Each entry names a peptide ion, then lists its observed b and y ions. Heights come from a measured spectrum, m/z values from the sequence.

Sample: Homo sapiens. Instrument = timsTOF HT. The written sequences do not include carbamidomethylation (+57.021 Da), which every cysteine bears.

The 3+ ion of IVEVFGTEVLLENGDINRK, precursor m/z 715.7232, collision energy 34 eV
1. m/z: 342.20 | I: 871 = b3
2. m/z: 530.34 | I: 312 = y4
3. m/z: 586.33 | I: 751 = y10^2+
4. m/z: 700.38 | I: 967 = y12^2+
5. m/z: 702.39 | I: 376 = y6
6. m/z: 779.42 | I: 855 = y14^2+
7. m/z: 852.95 | I: 999 = y15^2+
8. m/z: 902.48 | I: 527 = y16^2+
9. m/z: 945.47 | I: 519 = y8
10. m/z: 967.00 | I: 344 = y17^2+

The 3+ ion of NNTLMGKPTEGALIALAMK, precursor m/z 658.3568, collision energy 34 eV
1. m/z: 229.09 | I: 508 = b2
2. m/z: 330.14 | I: 340 = b3
3. m/z: 349.19 | I: 340 = y3
4. m/z: 462.27 | I: 248 = y4
5. m/z: 533.31 | I: 999 = y5
6. m/z: 646.40 | I: 491 = y6
7. m/z: 700.40 | I: 313 = y14^2+
8. m/z: 765.92 | I: 486 = y15^2+
9. m/z: 830.52 | I: 605 = y8
10. m/z: 872.99 | I: 723 = y17^2+
11. m/z: 1016.58 | I: 286 = y10

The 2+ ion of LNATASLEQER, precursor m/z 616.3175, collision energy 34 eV
1. m/z: 299.17 | I: 999 = b3
2. m/z: 400.22 | I: 280 = b4
3. m/z: 561.26 | I: 312 = y4
4. m/z: 674.35 | I: 430 = y5
5. m/z: 761.38 | I: 230 = y6
6. m/z: 832.42 | I: 484 = y7
7. m/z: 933.46 | I: 362 = y8
8. m/z: 1004.50 | I: 357 = y9
9. m/z: 1118.54 | I: 362 = y10

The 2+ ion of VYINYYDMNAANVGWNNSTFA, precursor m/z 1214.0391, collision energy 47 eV
1. m/z: 338.17 | I: 583 = y3
2. m/z: 376.22 | I: 379 = b3
3. m/z: 490.27 | I: 627 = b4
4. m/z: 653.33 | I: 343 = b5
5. m/z: 816.39 | I: 211 = b6
6. m/z: 839.37 | I: 401 = y7
7. m/z: 896.39 | I: 503 = y8
8. m/z: 931.42 | I: 335 = b7
9. m/z: 995.46 | I: 525 = y9
10. m/z: 1180.54 | I: 343 = y11
11. m/z: 1251.58 | I: 999 = y12
12. m/z: 1318.58 | I: 605 = b11
13. m/z: 1365.62 | I: 233 = y13
14. m/z: 1432.62 | I: 394 = b12
15. m/z: 1531.69 | I: 262 = b13

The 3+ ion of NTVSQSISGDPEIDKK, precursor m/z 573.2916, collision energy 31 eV
1. m/z: 275.21 | I: 901 = y2
2. m/z: 315.17 | I: 494 = b3
3. m/z: 365.21 | I: 792 = y6^2+
4. m/z: 494.75 | I: 781 = y9^2+
5. m/z: 503.32 | I: 264 = y4
6. m/z: 551.29 | I: 333 = y10^2+
7. m/z: 594.81 | I: 385 = y11^2+
8. m/z: 617.29 | I: 511 = b6
9. m/z: 632.36 | I: 620 = y5
10. m/z: 702.35 | I: 586 = y13^2+
11. m/z: 729.41 | I: 867 = y6
12. m/z: 730.37 | I: 310 = b7
13. m/z: 751.89 | I: 999 = y14^2+
14. m/z: 844.44 | I: 379 = y7
15. m/z: 901.46 | I: 706 = y8
16. m/z: 988.49 | I: 172 = y9
17. m/z: 1188.61 | I: 385 = y11

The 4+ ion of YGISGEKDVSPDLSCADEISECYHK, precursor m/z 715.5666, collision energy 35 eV
1. m/z: 425.70 | I: 894 = b8^2+
2. m/z: 475.23 | I: 644 = b9^2+
3. m/z: 567.28 | I: 519 = b11^2+
4. m/z: 607.27 | I: 335 = y4
5. m/z: 607.27 | I: 440 = b6
6. m/z: 624.79 | I: 999 = b12^2+
7. m/z: 823.34 | I: 408 = y6
8. m/z: 850.39 | I: 579 = b8
9. m/z: 863.86 | I: 868 = y14^2+
10. m/z: 912.38 | I: 513 = y15^2+
11. m/z: 936.42 | I: 894 = y7
12. m/z: 949.46 | I: 381 = b9
13. m/z: 1036.49 | I: 237 = b10
14. m/z: 1065.47 | I: 197 = y8
15. m/z: 1180.49 | I: 841 = y9
16. m/z: 1220.03 | I: 315 = y21^2+

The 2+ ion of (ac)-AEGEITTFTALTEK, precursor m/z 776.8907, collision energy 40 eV
1. m/z: 300.12 | I: 646 = b3
2. m/z: 377.20 | I: 999 = y3
3. m/z: 429.16 | I: 586 = b4
4. m/z: 490.29 | I: 964 = y4
5. m/z: 542.25 | I: 672 = b5
6. m/z: 662.37 | I: 267 = y6
7. m/z: 809.44 | I: 379 = y7
8. m/z: 910.49 | I: 525 = y8
9. m/z: 992.46 | I: 706 = b9
10. m/z: 1011.54 | I: 560 = y9
11. m/z: 1124.62 | I: 663 = y10
12. m/z: 1310.68 | I: 568 = y12

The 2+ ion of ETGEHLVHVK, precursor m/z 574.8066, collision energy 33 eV
1. m/z: 383.24 | I: 999 = y3
2. m/z: 417.16 | I: 346 = b4
3. m/z: 482.31 | I: 679 = y4
4. m/z: 554.22 | I: 803 = b5
5. m/z: 595.39 | I: 477 = y5
6. m/z: 667.30 | I: 529 = b6
7. m/z: 732.45 | I: 274 = y6
8. m/z: 766.37 | I: 438 = b7
9. m/z: 861.49 | I: 392 = y7
10. m/z: 903.43 | I: 359 = b8
11. m/z: 1002.50 | I: 242 = b9

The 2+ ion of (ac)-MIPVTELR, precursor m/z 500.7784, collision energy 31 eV
1. m/z: 288.20 | I: 310 = y2
2. m/z: 417.25 | I: 274 = y3
3. m/z: 518.29 | I: 414 = y4
4. m/z: 617.36 | I: 999 = y5
5. m/z: 714.41 | I: 238 = y6